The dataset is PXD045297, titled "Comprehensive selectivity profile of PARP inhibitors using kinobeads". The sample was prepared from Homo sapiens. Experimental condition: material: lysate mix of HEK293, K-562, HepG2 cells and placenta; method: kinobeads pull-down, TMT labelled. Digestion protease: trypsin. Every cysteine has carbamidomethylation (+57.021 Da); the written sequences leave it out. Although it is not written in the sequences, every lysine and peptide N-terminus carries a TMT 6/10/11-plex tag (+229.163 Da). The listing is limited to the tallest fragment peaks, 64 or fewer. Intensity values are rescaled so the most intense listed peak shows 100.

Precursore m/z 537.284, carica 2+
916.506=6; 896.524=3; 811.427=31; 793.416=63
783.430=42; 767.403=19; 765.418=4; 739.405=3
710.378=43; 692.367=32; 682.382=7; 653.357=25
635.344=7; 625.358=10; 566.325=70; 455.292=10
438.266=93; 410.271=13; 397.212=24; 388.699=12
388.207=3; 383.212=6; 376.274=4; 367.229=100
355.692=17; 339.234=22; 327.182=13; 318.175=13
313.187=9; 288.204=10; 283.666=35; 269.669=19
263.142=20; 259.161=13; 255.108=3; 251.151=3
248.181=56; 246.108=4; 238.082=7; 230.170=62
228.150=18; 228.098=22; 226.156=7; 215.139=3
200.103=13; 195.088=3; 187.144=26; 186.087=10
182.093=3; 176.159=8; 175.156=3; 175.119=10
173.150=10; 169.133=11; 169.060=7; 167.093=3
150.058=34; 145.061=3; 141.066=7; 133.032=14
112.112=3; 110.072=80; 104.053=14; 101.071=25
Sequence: HAQSGTIM 99%
Monoisotopic mass: 1072.5538 Da
Backbone bonds with an ion: 7 of 7
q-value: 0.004
Protein match: Dual specificity mitogen-activated protein kinase kinase 3 (MAP2K3, P46734)
Protein's organism: Homo sapiens
Neutral mass: 1072.553 Da
Cleavage: one end was not made by the enzyme
Residues the ladder does not order: none
Fragment assignments: 150.058 is y1, 263.142 is y2, 367.229 is b1, 438.266 is b2, 566.325 is b3, 653.357 is b4, 327.182 is b4(2+), 710.378 is b5, 355.692 is b5(2+), 811.427 is b6, 635.344 is b4-H2O, 318.175 is b4-H2O(2+), 692.367 is b5-H2O, 793.416 is b6-H2O, 397.212 is b6-H2O(2+), 339.234 is a1, 410.271 is a2, 625.358 is a4, 682.382 is a5, 783.430 is a6, 145.061 is int SG, 187.144 is int TI-CO, 200.103 is int AQ, 215.139 is int TI, 228.098 is int SGT-H2O, 246.108 is int SGT, 101.071 is imm. Q, 104.053 is imm. M, 110.072 is imm. H, 230.170 is tag ion